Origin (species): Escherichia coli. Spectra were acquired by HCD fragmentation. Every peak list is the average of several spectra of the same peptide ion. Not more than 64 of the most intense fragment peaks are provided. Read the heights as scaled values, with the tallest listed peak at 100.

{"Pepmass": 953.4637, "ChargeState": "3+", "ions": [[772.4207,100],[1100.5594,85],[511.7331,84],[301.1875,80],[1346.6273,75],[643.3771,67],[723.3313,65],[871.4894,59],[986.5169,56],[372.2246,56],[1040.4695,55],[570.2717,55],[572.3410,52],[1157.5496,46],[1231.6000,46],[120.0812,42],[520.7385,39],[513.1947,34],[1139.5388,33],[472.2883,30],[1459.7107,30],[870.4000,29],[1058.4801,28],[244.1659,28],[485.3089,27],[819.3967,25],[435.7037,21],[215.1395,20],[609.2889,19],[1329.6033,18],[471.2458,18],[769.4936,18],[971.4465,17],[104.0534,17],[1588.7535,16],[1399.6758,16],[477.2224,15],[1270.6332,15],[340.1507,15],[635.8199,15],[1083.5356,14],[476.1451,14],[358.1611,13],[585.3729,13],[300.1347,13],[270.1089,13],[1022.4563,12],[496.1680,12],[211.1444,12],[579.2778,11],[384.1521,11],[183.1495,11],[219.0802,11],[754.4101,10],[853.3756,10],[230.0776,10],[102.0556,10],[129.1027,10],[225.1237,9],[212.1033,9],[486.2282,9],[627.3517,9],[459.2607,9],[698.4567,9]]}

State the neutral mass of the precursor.
The m/z less the proton mass (1.00728), all multiplied by 3, is 2857.369 Da.

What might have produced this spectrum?
NPGDEPIFTSVLELDMNDVEASLAGPK (probable)

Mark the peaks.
[(102.0556, "imm. E"), (104.0534, "imm. M"), (120.0812, "imm. F"), (129.1027, "y1-H2O+"), (183.1495, "int. PI-CO"), (211.1444, "int. PI"), (212.1033, "b2+"), (230.0776, "int. ND"), (244.1659, "y2+"), (270.1089, "int. PGD"), (301.1875, "y3+"), (340.1507, "int. ELD-H2O"), (358.1611, "int. ELD"), (372.2246, "y4+"), (384.1521, "b4+"), (459.2607, "int. PIFT"), (471.2458, "int. LELD"), (476.1451, "int. DMND"), (485.3089, "y5+"), (496.1680, "b5-NH3+"), (513.1947, "b5+"), (572.3410, "y6+"), (609.2889, "int. PGDEPI"), (643.3771, "y7+"), (723.3313, "b7+"), (754.4101, "y8-H2O+"), (772.4207, "y8+"), (853.3756, "b8-NH3+"), (870.4000, "b8+"), (871.4894, "y9+"), (971.4465, "b9+"), (986.5169, "y10+"), (1040.4695, "b10-H2O+"), (1058.4801, "b10+"), (1083.5356, "y11-NH3+"), (1100.5594, "y11+"), (1139.5388, "b11-H2O+"), (1157.5496, "b11+"), (1231.6000, "y12+"), (1270.6332, "b12+"), (1329.6033, "y13-NH3+"), (1346.6273, "y13+"), (1399.6758, "b13+"), (1459.7107, "y14+"), (1588.7535, "y15+")]

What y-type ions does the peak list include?
y2, y3, y4, y5, y6, y7, y8, y9, y10, y11, y12, y13, y14 and y15.

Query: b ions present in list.
b2, b4, b5, b7, b8, b9, b10, b11, b12 and b13.